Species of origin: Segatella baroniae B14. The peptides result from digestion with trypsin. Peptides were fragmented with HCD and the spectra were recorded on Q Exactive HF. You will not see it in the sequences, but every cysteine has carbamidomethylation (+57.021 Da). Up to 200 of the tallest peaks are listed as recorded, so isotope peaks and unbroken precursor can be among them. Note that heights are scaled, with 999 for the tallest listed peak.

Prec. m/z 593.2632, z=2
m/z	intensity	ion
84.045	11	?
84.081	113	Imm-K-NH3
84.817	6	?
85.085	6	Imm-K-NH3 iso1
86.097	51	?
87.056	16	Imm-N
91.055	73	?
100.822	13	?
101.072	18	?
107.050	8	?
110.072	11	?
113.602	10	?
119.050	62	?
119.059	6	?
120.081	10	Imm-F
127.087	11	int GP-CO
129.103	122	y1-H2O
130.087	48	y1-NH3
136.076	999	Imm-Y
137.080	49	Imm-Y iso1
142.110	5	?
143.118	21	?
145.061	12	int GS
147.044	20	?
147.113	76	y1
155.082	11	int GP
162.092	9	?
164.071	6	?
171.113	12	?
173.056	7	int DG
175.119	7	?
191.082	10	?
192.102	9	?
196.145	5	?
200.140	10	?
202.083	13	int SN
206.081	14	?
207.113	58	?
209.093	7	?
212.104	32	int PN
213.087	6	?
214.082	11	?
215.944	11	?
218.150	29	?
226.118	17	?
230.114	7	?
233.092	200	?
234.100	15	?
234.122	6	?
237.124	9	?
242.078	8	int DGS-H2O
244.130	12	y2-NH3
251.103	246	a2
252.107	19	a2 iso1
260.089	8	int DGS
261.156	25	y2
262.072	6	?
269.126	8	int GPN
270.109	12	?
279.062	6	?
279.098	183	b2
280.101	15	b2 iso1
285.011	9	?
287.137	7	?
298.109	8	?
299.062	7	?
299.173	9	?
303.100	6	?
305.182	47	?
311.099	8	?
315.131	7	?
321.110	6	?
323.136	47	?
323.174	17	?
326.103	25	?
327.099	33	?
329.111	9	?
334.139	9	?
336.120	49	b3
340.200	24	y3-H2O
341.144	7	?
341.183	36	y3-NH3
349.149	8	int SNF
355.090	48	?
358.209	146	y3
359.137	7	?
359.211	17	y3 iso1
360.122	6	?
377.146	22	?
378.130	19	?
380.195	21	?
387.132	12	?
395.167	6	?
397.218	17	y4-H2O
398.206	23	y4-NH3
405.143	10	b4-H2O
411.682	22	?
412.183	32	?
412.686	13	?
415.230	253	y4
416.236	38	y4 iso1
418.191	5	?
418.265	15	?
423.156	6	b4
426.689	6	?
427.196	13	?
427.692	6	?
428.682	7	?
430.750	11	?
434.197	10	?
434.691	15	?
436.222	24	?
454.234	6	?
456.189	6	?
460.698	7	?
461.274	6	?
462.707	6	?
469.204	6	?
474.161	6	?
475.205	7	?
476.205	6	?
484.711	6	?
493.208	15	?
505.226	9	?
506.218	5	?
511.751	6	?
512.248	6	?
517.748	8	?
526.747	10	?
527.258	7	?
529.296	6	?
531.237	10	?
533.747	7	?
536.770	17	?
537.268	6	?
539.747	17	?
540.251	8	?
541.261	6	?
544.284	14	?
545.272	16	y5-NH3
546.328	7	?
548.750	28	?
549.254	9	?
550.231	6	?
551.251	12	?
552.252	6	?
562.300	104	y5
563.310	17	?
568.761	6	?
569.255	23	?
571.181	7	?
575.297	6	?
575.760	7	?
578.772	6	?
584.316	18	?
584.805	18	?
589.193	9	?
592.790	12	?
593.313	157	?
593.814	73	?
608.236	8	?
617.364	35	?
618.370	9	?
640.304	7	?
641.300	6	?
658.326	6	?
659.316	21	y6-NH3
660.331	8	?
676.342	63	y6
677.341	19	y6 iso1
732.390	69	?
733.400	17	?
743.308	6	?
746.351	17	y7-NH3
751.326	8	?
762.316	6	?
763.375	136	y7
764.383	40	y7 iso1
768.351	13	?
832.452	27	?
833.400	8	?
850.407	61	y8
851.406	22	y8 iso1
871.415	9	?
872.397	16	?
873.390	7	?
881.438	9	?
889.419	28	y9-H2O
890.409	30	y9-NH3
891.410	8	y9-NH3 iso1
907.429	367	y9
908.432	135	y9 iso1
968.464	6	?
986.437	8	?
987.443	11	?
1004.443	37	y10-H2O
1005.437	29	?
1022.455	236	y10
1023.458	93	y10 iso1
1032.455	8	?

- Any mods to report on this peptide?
  Nope.

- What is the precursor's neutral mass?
  1184.512 Da, where the mass equals 2 times (m/z − 1.00728).

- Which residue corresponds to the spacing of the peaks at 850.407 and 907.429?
  They sit 57.022 apart, and that matches glycine (G) (residue mass 57.021).

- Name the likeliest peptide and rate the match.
  #1 YDGSSNFGPNK 0.99